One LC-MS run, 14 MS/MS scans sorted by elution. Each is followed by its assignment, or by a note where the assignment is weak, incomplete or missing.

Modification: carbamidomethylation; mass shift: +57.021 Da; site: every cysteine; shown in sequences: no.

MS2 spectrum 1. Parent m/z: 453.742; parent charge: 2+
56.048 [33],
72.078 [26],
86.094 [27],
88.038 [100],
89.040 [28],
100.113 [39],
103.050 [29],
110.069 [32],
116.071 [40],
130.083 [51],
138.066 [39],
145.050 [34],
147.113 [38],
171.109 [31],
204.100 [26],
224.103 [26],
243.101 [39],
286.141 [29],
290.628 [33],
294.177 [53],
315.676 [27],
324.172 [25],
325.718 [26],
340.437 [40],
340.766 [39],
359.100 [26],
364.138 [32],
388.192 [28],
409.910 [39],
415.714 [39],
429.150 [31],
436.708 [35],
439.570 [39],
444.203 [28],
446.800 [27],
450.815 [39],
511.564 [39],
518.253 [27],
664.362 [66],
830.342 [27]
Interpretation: NQQLEFK, probability 0.90
PTMs: none; From protein: Uncharacterized protein (HFX_0114, I3R0U6); Observed mass: 905.469 Da; Residues whose order the peaks leave open: N1-Q2, Q3-E5
Fragment annotation: 86.094 imm. L/I, 147.113 y1, 294.177 y2, 324.172 y5-NH3 2+, 664.362 y5

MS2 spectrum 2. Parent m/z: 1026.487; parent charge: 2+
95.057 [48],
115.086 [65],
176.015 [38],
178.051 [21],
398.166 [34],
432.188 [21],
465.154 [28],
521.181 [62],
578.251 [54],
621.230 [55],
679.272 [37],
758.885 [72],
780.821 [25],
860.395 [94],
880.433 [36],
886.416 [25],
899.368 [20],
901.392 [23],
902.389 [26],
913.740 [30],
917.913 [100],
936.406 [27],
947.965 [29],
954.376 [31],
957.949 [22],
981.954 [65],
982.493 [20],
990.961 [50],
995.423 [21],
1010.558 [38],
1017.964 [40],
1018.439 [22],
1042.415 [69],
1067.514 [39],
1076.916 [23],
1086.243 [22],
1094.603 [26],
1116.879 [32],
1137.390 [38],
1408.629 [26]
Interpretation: YREEYGEDVPLRPDDKA, probability 0.90
PTMs: none; From protein: Gas vesicle protein C (gvpC, Q02228); Observed mass: 2050.959 Da; Residues whose order the peaks leave open: Y1-E4, Y5-D8, V9-D14
Fragment annotation: 432.188 b3-NH3, 578.251 b4, 860.395 b14 2+, 917.913 b15 2+, 981.954 b16 2+, 1010.558 y9, 1017.964 parent-NH3 2+, 1042.415 b8

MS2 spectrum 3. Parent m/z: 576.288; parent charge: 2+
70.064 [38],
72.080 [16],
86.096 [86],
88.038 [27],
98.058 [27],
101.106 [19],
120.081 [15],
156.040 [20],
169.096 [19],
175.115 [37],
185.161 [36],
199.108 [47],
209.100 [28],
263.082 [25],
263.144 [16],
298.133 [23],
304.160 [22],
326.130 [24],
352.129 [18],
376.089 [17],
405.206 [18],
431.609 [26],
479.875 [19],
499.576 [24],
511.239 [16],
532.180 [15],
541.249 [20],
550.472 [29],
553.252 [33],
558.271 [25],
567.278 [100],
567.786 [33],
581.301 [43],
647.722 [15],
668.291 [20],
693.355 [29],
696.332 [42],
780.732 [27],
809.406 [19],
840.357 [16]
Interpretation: QDVIDGYVSR, probability 0.90
PTMs: none; From protein: Hydantoinase B/oxoprolinase family protein (hyuB, I3R9W5); Observed mass: 1150.561 Da; Residues whose order the peaks leave open: Q1-V3, G6-R10
Fragment annotation: 72.080 imm. V, 86.096 imm. L/I, 88.038 imm. D, 326.130 b3-NH3, 405.206 y7 2+, 553.252 b5-H2O, 567.278 parent-H2O 2+, 581.301 y5, 696.332 y6, 809.406 y7

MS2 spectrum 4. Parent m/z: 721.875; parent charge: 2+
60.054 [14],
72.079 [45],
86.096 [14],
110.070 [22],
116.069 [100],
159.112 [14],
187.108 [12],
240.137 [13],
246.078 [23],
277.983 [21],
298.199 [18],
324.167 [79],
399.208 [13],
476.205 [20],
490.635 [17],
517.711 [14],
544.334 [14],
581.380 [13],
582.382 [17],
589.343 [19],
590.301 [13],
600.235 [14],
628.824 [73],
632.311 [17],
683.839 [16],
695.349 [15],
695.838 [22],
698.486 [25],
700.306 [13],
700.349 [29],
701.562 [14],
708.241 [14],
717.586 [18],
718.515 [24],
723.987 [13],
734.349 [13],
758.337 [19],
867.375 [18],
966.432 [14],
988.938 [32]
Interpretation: SVHNDFAQQVGLK, probability 0.90
PTMs: none; From protein: 1,2-phenylacetyl-CoA epoxidase subunit A (paaA, I3RB89); Observed mass: 1441.735 Da; Residues whose order the peaks leave open: S1-V2, N4-F6, A7-K13
Fragment annotation: 72.079 imm. V, 86.096 imm. L/I, 110.070 imm. H, 159.112 a2, 187.108 b2, 324.167 b3, 628.824 y11 2+, 700.306 b6

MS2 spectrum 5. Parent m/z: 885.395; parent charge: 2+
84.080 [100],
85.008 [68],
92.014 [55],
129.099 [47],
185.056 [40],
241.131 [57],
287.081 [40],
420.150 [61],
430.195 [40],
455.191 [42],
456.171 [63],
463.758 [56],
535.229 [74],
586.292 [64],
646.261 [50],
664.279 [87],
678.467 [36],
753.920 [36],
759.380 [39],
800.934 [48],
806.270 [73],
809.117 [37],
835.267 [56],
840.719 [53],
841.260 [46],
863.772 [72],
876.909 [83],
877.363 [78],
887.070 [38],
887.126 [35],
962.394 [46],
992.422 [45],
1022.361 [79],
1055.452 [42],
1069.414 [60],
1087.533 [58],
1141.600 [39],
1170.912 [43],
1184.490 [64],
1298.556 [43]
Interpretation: DNDKIEEYVEECAR, probability 0.90
PTMs: only the fixed ones; From protein: Phosphosulfolactate synthase (HFX_5167, I3R9U1); Observed mass: 1768.775 Da; Residues whose order the peaks leave open: D1-I5, E7-V9, E11-R14
Fragment annotation: 455.191 b4-H2O, 456.171 b4-NH3, 535.229 y4, 586.292 b5, 646.261 y5-H2O, 664.279 y5, 1055.452 y8, 1184.490 y9

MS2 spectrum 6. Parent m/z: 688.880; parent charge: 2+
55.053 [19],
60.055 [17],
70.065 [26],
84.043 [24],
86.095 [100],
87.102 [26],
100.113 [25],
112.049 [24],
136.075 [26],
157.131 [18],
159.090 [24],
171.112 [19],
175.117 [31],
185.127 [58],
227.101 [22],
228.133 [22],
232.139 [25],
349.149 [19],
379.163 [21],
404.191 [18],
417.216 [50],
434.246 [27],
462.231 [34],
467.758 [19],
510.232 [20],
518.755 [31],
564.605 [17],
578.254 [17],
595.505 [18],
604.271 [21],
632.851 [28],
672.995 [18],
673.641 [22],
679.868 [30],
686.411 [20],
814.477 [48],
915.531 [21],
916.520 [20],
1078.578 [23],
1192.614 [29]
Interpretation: LAGGYTGAVAVLER, probability 0.90
PTMs: none; From protein: Amidohydrolase (abgB, I3R4L9); Observed mass: 1375.745 Da; Residues whose order the peaks leave open: L1-A2, G7-A8, V9-E13
Fragment annotation: 84.043 imm. E-H2O, 86.095 imm. L/I, 136.075 imm. Y, 157.131 a2, 171.112 int AV, 175.117 y1, 185.127 b2, 228.133 int GAV, 349.149 int AGGY, 462.231 b5, 679.868 parent-H2O 2+, 686.411 y6, 814.477 y8, 915.531 y9, 1078.578 y10, 1192.614 y12

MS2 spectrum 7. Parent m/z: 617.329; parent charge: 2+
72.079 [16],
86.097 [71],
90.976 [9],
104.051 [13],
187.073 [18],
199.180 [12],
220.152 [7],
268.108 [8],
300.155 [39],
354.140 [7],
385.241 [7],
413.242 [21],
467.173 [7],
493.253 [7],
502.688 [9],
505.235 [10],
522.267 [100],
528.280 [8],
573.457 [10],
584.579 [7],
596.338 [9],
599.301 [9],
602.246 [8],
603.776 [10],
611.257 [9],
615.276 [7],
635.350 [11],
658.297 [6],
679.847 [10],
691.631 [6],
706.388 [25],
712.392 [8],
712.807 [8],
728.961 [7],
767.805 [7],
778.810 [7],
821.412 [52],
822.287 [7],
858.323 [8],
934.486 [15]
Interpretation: ADLLDAIPSYR, probability 0.99
PTMs: none; From protein: Type I phosphodiesterase/nucleotide pyrophosphatase (HFX_1586, I3R4Y2); Observed mass: 1232.643 Da; Residues whose order the peaks leave open: A1-D2, P8-R11
Fragment annotation: 86.097 imm. L/I, 187.073 b2, 300.155 b3, 413.242 b4, 505.235 y4-NH3, 522.267 y4, 599.301 b6, 635.350 y5, 706.388 y6, 712.392 b7, 821.412 y7, 934.486 y8

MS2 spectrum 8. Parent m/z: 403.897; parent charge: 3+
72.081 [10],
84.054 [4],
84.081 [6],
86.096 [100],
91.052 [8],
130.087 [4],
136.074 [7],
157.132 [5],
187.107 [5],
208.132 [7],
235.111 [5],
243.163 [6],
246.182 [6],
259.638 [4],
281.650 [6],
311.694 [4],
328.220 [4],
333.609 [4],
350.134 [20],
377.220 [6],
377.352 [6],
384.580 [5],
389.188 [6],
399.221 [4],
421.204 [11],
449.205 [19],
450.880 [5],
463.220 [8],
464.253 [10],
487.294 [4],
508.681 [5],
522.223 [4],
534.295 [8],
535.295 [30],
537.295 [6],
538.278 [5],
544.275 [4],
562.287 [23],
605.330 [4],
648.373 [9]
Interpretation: YADVILASMVK, probability 0.90
PTMs: none; From protein: ABC transporter (HFX_1477, I3R4M5); Observed mass: 1208.669 Da; Residues whose order the peaks leave open: Y1-A2, V10-K11
Fragment annotation: 72.081 imm. V, 84.081 imm. K-NH3, 86.096 imm. L/I, 130.087 y1-NH3, 136.074 imm. Y, 235.111 b2, 246.182 y2, 259.638 y5-NH3 2+, 350.134 b3, 377.220 y3, 389.188 int ASMV, 399.221 int ADVI, 449.205 b4, 464.253 y4, 534.295 a5, 535.295 y5, 544.275 b5-H2O, 562.287 b5, 605.330 parent 2+, 648.373 y6

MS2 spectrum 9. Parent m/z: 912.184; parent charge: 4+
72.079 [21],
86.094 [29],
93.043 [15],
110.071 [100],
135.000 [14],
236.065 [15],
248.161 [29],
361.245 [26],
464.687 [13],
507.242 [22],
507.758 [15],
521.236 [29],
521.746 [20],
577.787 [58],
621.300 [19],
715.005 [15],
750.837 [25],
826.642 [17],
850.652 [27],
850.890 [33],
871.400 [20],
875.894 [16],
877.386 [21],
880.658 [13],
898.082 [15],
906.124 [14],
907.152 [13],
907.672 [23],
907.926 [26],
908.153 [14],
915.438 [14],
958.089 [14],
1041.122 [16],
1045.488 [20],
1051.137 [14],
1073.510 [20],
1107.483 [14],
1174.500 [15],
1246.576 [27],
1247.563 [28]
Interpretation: LRDEAGFDHLSCVTAQEYEDRYESIYHLTK, probability 0.60
Observed mass: 3644.707 Da
Fragment annotation: 110.071 imm. H, 248.161 y2, 361.245 y3, 577.787 b10 2+, 621.300 b11 2+, 907.672 parent-H2O 4+, 907.926 parent-NH3 4+, 958.089 b24 3+, 1073.510 y17 2+, 1246.576 y20 2+

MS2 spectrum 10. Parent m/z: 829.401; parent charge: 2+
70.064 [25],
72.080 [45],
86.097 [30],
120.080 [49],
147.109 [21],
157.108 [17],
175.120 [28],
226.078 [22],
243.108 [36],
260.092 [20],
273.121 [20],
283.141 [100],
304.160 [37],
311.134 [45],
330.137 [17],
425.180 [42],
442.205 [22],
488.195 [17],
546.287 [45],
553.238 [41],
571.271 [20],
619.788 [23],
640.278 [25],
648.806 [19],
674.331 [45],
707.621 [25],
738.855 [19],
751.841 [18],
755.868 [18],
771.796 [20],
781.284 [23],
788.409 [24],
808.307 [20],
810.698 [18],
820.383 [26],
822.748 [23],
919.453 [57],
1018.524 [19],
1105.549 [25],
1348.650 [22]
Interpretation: FYNQSVMEILEER, probability 0.99
PTMs: none; From protein: Uncharacterized protein (HFX_6118, I3RAI2); Observed mass: 1656.787 Da; Residues whose order the peaks leave open: E8-I9, L10-E11
Fragment annotation: 72.080 imm. V, 86.097 imm. L/I, 120.080 imm. F, 157.108 y1-H2O, 175.120 y1, 243.108 int NQ, 283.141 a2, 304.160 y2, 311.134 b2, 425.180 b3, 546.287 y4, 553.238 b4, 640.278 b5, 674.331 y11 2+, 755.868 y12 2+, 788.409 y6, 820.383 parent-H2O 2+, 919.453 y7, 1018.524 y8, 1105.549 y9

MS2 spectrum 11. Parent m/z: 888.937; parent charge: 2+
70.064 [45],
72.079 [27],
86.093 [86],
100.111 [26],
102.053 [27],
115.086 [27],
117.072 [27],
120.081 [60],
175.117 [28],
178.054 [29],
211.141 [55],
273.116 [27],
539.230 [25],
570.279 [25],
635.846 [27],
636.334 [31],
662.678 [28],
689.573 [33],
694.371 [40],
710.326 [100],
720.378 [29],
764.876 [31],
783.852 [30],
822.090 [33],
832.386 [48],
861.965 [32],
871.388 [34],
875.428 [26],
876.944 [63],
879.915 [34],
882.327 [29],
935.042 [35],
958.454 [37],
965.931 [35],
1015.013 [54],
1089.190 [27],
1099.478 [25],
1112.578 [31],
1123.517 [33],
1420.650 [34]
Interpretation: LPFPDNHFDAVFAMR, probability 0.90
PTMs: none; From protein: Methyltransferase domain-containing protein (C439_06805, M0J3F6); Observed mass: 1775.859 Da; Residues whose order the peaks leave open: P4-D5, N6-D9, A10-M14
Fragment annotation: 70.064 imm. P, 72.079 imm. V, 86.093 imm. L/I, 120.081 imm. F, 175.117 y1, 211.141 b2, 570.279 b5, 694.371 y6, 710.326 y12 2+, 783.852 y13 2+, 832.386 y14 2+, 879.915 parent-H2O 2+

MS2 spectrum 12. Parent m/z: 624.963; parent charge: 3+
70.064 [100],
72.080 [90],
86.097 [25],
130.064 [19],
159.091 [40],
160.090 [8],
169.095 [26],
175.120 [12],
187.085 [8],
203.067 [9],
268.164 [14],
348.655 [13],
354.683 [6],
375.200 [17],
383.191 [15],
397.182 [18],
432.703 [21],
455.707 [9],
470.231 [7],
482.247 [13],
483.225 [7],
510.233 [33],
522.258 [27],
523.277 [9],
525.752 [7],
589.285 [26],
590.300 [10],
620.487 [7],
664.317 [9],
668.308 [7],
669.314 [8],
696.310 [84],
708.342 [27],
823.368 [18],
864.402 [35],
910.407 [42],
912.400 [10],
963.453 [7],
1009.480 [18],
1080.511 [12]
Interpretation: SHGDLWPAVSDWFAER, probability 0.99
PTMs: none; From protein: Poly(3-hydroxyalkanoate) polymerase subunit PhaC (phaC, I3R9Z4); Observed mass: 1871.867 Da; Residues whose order the peaks leave open: S1-L5, A14-E15
Fragment annotation: 70.064 imm. P, 72.080 imm. V, 86.097 imm. L/I, 159.091 imm. W, 169.095 int PA, 175.120 y1, 203.067 int SD, 268.164 int PAV, 348.655 b6 2+, 354.683 y5 2+, 375.200 y3, 397.182 b7 2+, 432.703 b8 2+, 455.707 y7 2+, 482.247 b9 2+, 510.233 b5, 522.258 y4, 525.752 b10 2+, 589.285 y10 2+, 696.310 b6, 708.342 y5, 823.368 y6, 864.402 b8, 910.407 y7, 963.453 b9, 1009.480 y8, 1080.511 y9

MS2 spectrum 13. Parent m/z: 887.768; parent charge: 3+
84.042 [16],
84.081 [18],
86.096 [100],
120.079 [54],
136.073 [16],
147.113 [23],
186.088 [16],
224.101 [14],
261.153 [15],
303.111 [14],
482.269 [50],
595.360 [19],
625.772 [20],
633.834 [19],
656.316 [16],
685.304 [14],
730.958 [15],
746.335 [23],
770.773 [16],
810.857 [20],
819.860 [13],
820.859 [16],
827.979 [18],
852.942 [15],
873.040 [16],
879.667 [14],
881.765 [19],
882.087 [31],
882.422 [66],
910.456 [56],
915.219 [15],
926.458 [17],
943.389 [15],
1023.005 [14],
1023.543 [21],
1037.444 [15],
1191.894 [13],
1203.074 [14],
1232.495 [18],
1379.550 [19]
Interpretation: QQYYIDHDWFLELGEELPTHK, probability 0.90
PTMs: none; From protein: Respiratory nitrate reductase subunit alpha (narG, I3R9M9); Observed mass: 2660.282 Da; Residues whose order the peaks leave open: Y3-E12, G14-E16, P18-H20
Fragment annotation: 84.081 imm. K-NH3, 86.096 imm. L/I, 120.079 imm. F, 136.073 imm. Y, 147.113 y1, 482.269 y4, 595.360 y5, 746.335 b11-H2O 2+, 810.857 b12-H2O 2+, 819.860 b12 2+, 881.765 parent-H2O 3+, 882.087 parent-NH3 3+, 882.422 parent-NH3 3+ isotope, 910.456 y8, 1023.543 y9, 1203.074 y19 2+, 1232.495 b9-NH3, 1379.550 b10-NH3

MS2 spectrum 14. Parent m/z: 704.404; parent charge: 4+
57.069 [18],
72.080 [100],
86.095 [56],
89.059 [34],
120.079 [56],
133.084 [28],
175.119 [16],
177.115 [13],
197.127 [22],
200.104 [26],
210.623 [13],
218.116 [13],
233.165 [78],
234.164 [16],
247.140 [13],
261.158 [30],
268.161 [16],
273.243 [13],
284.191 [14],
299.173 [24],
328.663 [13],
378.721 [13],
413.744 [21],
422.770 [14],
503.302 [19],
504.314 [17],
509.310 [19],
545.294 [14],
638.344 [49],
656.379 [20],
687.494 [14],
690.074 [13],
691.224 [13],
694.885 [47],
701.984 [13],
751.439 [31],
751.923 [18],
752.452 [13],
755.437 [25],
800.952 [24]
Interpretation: FIPVAAGLFVAQVLLGGLLAHFYIER, probability 0.90
PTMs: none; From protein: Cytochrome B (norB, I3R6L7); Observed mass: 2813.587 Da; Residues whose order the peaks leave open: F1-I2, P3-G7, L8-Q12, G16-E25
Fragment annotation: 72.080 imm. V, 86.095 imm. L/I, 120.079 imm. F, 175.119 y1, 197.127 int PV, 200.104 int AQ, 233.165 a2, 261.158 b2, 509.310 int PVAAGL, 638.344 y11 2+, 656.379 b7, 694.885 y12 2+, 751.439 y13 2+, 800.952 y14 2+

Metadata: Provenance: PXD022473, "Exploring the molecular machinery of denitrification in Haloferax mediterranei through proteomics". The sample was obtained from Haloferax mediterranei ATCC 33500. The peptides result from digestion with trypsin. The method of fragmentation was CID.